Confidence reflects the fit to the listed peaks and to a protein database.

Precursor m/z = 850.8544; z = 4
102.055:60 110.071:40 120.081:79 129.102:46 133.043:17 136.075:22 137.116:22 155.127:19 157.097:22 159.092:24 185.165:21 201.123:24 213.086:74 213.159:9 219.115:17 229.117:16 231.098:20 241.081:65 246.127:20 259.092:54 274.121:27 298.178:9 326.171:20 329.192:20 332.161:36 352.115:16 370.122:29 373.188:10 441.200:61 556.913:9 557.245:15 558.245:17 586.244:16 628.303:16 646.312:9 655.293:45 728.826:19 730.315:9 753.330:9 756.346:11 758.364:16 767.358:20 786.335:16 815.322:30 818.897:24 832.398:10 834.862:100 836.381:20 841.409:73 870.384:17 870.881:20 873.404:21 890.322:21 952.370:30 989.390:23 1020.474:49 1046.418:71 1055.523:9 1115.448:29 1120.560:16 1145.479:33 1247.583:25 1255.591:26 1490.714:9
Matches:
1) DWFHGSC(cam)VGVEEEEAPDIDIYHC(cam)PNC(cam)EK(+8) 99%
Mods: carbamidomethylation on C7, carbamidomethylation on C23, carbamidomethylation on C26 and a heavy SILAC label on K28 | Elemental formula: C139[13C]6H206N36[15N]2O51S3 | Error: -3.3 ppm | Bond coverage: 15 of 27 | Precursor neutral mass: 3399.388 Da | Order not shown by the fragments: D1-H4, G5-C7, I18-I20, N25-E27
Identified fragments: 102.055 -> imm. E, 110.071 -> imm. H, 120.081 -> imm. F, 133.043 -> imm. C(cam), 136.075 -> imm. Y, 137.116 -> y1-H2O, 155.127 -> y1, 159.092 -> imm. W, 274.121 -> a2, 326.171 -> PDI internal, 441.200 -> PDID internal, 556.913 -> y13^3+, 557.245 -> y13^3+ iso1, 558.245 -> y4, 586.244 -> b4, 655.293 -> y5, 728.826 -> y11^2+, 786.335 -> y12^2+, 815.322 -> y6, 834.862 -> y13^2+, 870.384 -> y14^2+, 870.881 -> y14^2+ iso1, 890.322 -> b7, 952.370 -> y7, 989.390 -> b8, 1046.418 -> b9, 1115.448 -> y8, 1145.479 -> b10

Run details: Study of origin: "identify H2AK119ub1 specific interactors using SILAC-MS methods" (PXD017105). Organism: Homo sapiens. Sample details: strain: HEK293T; material: nuclear extract pull-down; extract: mononucleosome pull-down, in-gel digest; bait: H2AK119ub1 mononucleosome and unmodified H2A mononucleosome mixed. Digestion protease: trypsin. Spectra from Q Exactive, fragmentation method HCD.